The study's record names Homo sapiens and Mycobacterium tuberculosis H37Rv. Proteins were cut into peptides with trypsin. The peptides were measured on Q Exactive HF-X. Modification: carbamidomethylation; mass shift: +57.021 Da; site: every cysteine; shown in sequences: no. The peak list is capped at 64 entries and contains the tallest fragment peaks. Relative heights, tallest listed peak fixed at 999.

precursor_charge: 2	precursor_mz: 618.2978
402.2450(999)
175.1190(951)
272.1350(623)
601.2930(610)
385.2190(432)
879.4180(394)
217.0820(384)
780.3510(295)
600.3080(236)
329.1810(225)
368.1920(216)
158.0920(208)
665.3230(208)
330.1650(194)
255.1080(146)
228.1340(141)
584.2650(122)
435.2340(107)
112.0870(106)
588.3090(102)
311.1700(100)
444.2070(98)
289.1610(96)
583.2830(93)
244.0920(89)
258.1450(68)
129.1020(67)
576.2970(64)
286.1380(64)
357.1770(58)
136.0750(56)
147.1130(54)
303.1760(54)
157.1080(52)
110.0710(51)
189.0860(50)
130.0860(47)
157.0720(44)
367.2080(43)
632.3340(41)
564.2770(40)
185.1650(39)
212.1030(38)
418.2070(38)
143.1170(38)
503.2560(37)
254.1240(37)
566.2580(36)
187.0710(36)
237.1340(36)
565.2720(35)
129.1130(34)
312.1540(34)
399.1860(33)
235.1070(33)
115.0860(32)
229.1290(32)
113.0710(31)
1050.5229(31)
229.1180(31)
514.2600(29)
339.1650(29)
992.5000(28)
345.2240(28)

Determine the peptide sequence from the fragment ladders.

The precursor's neutral mass is 1234.581 Da, given m/z 618.2978 and charge 2+.

Starting from water plus a proton (19.018), the y series reads from the C-terminus:
y1 175.1190: +156.1012 = R
y3 435.2340: +260.1150 = a gap that could be L/I + M(+15.99), or P + Y
y4 564.2770: +129.0430 = E
y5 665.3230: +101.0460 = T
y6 780.3510: +115.0280 = D
y7 879.4180: +99.0670 = V
y8 992.5000: +113.0820 = L/I
Remainder from the last y ion to MH+: 243.09 = a gap that could be D + Q, or E + N, or G + W

The b-ion series, read from the N-terminus, with a start of 1.007 (one proton):
b? 187.0710: +186.0637 = a gap that could be W, or A + D, or E + G
b? 244.0920: +57.0210 = G
b? 357.1770: +113.0850 = L/I

That gives [gap 186.0637]GLVDTE[gap 260.1150]R; these steps do not settle the rest. Any L could be I.

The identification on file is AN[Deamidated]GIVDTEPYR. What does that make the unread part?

AN[Deamidated] accounts for the 186.0637 gap (calc. 186.064).
PY accounts for the 260.1150 gap (calc. 260.116).
Whole peptide: calculated 1234.583 Da, measured 1234.581.

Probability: 99%
Peaks accounted for: imm(R-NH3) = 112.0870; imm(R) = 129.1130; imm(Y) = 136.0750; y1-H2O = 157.1080; y1-NH3 = 158.0920; y1 = 175.1190; b2 = 187.0710; b3 = 244.0920; N[Deamidated]GI internal = 286.1380; a4 = 329.1810; b4-H2O = 339.1650; b4 = 357.1770; y3-NH3 = 418.2070; y3 = 435.2340; y4 = 564.2770; y5 = 665.3230; y6 = 780.3510; y7 = 879.4180; y8 = 992.5000